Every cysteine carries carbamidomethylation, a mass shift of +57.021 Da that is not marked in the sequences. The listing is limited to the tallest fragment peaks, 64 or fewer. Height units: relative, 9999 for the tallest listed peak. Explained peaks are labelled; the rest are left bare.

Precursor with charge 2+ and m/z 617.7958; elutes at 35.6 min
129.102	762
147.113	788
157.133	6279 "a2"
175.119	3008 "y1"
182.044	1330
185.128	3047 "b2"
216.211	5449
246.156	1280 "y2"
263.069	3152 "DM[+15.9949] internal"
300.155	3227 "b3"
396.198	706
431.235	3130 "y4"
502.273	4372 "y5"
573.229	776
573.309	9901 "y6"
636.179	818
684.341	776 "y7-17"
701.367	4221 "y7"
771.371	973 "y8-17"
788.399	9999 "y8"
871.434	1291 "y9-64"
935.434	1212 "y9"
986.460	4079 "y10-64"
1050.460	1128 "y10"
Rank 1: ALDM[+15.9949]SQAANAAR, 99%
PTMs: oxidation on M4
Chemical formula: C48H83N17O19S
Calculated mass: 1233.5772 Da
Neutral mass: 1233.577 Da
Order not fixed by the main ion series: A1-L2, N9-A10

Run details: The sample: organism: microbial mat metagenome (Epsilon- and Gammaproteobacteria); material: filamentous microbial biofilm; setting: shallow-water marine gas vent, about 3 m depth; extract: total protein, Laemmli buffer and urea, in-gel trypsin digest; method: label-free nanoLC-MS/MS, C18, Q Exactive HF, data-dependent acquisition. Proteins were subjected to digestion with trypsin.